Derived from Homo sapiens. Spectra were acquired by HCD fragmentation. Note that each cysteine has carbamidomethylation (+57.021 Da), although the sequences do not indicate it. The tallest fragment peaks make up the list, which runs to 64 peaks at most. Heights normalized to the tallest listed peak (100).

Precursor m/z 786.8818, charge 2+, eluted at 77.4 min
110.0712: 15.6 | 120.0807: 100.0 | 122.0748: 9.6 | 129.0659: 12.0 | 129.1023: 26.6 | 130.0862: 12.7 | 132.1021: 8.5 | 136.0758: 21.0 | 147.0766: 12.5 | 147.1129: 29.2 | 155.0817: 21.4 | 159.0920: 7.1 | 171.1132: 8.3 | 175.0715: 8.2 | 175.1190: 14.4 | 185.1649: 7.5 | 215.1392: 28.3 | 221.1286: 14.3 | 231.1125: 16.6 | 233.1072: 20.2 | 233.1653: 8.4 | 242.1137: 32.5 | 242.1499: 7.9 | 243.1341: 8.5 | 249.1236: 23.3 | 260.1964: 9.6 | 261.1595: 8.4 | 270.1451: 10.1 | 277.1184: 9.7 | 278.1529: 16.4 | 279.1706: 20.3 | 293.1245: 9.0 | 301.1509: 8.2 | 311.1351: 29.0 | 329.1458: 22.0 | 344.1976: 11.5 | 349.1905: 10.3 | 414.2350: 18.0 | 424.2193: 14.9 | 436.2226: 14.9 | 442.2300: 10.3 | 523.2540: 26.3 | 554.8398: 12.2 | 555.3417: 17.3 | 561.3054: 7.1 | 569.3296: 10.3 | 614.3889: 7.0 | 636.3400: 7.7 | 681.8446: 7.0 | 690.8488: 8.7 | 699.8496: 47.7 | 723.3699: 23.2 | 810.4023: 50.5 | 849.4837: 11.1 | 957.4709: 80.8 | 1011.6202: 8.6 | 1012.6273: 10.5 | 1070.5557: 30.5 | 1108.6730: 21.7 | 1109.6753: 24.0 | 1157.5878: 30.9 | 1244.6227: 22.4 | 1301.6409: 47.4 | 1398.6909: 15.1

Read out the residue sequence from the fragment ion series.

A neutral mass of 1571.749 Da follows from the precursor at m/z 786.8818 with charge 2+.

y ladder, read from the C-terminal end, beginning with water plus a proton (19.018):
y1 147.1129: +128.0951 = K
y2 278.1529: +131.0400 = M
y3 349.1905: +71.0376 = A
y4 436.2226: +87.0321 = S
y5 523.2540: +87.0314 = S
y6 636.3400: +113.0860 = L/I
y7 723.3699: +87.0299 = S
y8 810.4023: +87.0324 = S
y9 957.4709: +147.0686 = F
y10 1070.5557: +113.0848 = L/I
y11 1157.5878: +87.0321 = S
y12 1244.6227: +87.0349 = S
y13 1301.6409: +57.0182 = G
y14 1398.6909: +97.0500 = P
Between the last y ion and the whole peptide (MH+): 174.07 = a gap consistent with S + S

The b series goes from the N-terminus, and its starting value is a proton (1.007):
b2 175.0715: +174.0642 = a gap consistent with S + S
b4 329.1458: +154.0743 = maybe G + P; order not shown

These steps get as far as [174.0642 Da]PGSSLFSSLSSAMK, leaving the gaps open. L is written for L/I.

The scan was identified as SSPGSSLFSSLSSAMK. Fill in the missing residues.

SS accounts for the 174.0642 gap (calc. 174.064).
Whole peptide: calculated 1571.750 Da, measured 1571.749.

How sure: 99%
Peak labels:
mz,ion
120.08,imm(F)
129.10,y1-H2O
130.09,y1-NH3
147.08,a2
147.11,y1
155.08,PG internal
175.07,b2
233.17,LF-CO internal
242.11,SPG internal
261.16,LF internal
278.15,y2
301.15,a4
311.14,b4-H2O
329.15,b4
349.19,y3
436.22,y4
442.23,PGSSL internal
523.25,y5
636.34,y6
690.85,y14-H2O^2
699.85,y14^2
723.37,y7
810.40,y8
957.47,y9
1070.56,y10
1157.59,y11
1244.62,y12
1301.64,y13
1398.69,y14